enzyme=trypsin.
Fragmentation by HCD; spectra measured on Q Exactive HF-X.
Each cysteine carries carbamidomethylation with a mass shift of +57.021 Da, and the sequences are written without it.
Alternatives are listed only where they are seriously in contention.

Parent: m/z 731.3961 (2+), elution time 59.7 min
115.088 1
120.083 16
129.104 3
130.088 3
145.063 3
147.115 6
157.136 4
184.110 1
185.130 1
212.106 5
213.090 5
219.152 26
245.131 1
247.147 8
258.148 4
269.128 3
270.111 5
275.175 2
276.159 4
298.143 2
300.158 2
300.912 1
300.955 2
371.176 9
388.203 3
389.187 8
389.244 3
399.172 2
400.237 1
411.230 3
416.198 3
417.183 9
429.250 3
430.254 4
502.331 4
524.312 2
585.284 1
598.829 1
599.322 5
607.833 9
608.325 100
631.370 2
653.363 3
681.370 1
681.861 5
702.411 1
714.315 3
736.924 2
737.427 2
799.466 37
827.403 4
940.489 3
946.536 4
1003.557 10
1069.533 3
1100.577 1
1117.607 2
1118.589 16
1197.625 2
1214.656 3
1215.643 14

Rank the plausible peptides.
VFPN(+0.98)GFPAELLEK
Probability correct: 99%

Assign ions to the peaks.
{"120.083": "immonium F", "129.104": "y1-H2O", "130.088": "y1-NH3", "147.115": "y1", "213.090": "internal PN(+0.98)", "219.152": "a2", "245.131": "internal FP", "247.147": "b2", "258.148": "y2-H2O", "270.111": "internal PN(+0.98)G", "276.159": "y2", "298.143": "internal PAE", "389.244": "y3", "400.237": "y7++", "411.230": "internal PAEL", "417.183": "internal FPN(+0.98)G", "502.331": "y4", "524.312": "internal PAELL", "599.322": "y11-H2O++", "608.325": "y11++", "631.370": "y5", "653.363": "internal PAELLE", "681.861": "y12++", "702.411": "y6", "799.466": "y7", "946.536": "y8", "1003.557": "y9", "1100.577": "y10-H2O", "1118.589": "y10", "1197.625": "y11-H2O", "1215.643": "y11"}

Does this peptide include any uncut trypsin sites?
Zero.